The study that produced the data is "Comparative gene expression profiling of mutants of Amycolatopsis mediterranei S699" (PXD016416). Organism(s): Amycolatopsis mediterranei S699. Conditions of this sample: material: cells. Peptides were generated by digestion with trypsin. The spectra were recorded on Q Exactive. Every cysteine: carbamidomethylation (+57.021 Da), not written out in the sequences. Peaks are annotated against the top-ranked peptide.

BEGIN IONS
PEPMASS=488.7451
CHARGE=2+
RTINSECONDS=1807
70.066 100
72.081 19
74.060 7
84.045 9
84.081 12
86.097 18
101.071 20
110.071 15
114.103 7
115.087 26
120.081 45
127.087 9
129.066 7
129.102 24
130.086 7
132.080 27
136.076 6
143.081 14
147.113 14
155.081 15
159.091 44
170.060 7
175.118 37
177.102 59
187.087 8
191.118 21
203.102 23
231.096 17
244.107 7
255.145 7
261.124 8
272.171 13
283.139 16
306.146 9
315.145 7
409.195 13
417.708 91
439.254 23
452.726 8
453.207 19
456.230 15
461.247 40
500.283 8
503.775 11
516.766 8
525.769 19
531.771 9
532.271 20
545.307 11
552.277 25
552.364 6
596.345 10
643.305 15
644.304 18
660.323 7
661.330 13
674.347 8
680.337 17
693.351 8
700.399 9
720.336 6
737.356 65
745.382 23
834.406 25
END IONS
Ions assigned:
- 175.12: y(1) +R
- 453.21: y(3) +YD
- 552.28: y(4) +V
- 680.34: y(5) +Q
- 737.36: y(6) +G
- 834.41: y(7) +P
- 417.71: y(7)^2
- 143.08: b(2) +AA
- 720.34: y(6)-NH3
- 409.20: y(7)-NH3^2
- 115.09: a(2)
- 283.14: int. PGQ
- 70.07: imm. P
- 72.08: imm. V
- 84.05: imm. Q-NH3
- 101.07: imm. Q
- 136.08: imm. Y
Match: AAPGQVYDR (0.99)
Modified residues: none; Theoretical neutral mass: 975.4774 Da; Precursor error: -1.8 ppm; Precursor neutral mass: 975.476 Da